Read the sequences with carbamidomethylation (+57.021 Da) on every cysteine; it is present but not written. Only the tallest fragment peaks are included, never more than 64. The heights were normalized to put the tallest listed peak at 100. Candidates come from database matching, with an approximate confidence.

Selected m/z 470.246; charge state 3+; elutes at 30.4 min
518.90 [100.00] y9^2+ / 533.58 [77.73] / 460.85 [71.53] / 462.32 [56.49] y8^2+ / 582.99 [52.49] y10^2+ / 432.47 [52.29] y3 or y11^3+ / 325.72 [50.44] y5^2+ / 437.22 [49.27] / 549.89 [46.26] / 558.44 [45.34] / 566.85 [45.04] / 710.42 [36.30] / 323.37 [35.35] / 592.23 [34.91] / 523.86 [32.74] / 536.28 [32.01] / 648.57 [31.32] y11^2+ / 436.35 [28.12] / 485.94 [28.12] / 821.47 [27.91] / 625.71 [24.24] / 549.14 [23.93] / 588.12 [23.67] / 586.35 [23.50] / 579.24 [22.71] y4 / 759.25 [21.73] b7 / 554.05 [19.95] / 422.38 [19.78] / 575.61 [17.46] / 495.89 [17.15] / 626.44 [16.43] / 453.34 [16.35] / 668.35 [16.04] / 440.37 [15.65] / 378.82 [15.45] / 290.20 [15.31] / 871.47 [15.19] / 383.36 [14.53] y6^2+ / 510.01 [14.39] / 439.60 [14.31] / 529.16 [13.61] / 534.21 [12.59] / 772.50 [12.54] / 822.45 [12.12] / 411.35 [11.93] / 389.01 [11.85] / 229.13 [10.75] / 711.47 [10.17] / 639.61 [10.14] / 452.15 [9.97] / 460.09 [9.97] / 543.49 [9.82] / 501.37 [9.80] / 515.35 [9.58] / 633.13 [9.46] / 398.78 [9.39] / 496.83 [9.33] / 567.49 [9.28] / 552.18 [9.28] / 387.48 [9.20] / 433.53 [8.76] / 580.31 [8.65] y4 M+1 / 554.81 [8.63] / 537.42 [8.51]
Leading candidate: [Acetyl]-AMKIGTDAFKER
Estimated confidence: confident
Mods: acetylation on the N-terminus | Elemental formula: C61H101N17O19S | Monoisotopic mass: 1407.7180 Da | Intensity explained: 27% | Bond coverage: 7 of 11 | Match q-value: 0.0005 | Organism: Bacillus subtilis | Order taken from the database: G5-T6, F9-R12

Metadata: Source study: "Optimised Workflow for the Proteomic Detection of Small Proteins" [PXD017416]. The sample comes from Bacillus subtilis subsp. subtilis str. 168. Recorded for this sample: strain: 168 trp+; material: cells (intracellular proteins); extract: Arg-C digest; method: LTQ Orbitrap Elite, CID. Ion dissociation was performed by CID. Fragment masses are of low resolution, good to about 0.5 m/z.